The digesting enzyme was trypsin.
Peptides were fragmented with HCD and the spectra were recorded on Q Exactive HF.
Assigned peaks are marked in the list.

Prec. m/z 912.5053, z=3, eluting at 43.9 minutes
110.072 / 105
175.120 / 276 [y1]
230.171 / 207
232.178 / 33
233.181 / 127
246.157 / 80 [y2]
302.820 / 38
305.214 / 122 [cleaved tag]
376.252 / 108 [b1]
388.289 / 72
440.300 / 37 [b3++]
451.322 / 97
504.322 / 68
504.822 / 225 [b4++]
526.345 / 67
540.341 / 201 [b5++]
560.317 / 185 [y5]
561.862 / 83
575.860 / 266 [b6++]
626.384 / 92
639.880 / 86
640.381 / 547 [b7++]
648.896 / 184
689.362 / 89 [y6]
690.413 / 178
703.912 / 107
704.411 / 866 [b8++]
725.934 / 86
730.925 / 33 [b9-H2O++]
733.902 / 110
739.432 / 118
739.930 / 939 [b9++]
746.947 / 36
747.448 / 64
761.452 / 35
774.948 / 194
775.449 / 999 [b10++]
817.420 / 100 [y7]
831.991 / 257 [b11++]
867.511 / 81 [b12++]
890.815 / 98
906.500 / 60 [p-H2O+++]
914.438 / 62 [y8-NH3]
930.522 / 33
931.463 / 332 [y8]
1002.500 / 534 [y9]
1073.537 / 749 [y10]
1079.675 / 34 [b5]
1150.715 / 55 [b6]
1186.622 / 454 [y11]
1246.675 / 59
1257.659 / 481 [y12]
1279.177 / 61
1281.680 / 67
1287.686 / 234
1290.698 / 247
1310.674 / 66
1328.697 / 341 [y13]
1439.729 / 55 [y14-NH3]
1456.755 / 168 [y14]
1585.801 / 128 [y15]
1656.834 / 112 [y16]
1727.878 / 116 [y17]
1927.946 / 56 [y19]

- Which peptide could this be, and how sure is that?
  (tmtpro)-AK(tmtpro)AEAAEQAALAANQESNIAR (0.99)

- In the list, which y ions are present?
  y1, y2, y5, y6, y7, y8, y9, y10, y11, y12, y13, y14, y15, y16, y17 and y19.

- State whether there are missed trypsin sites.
  1 missed, following K2.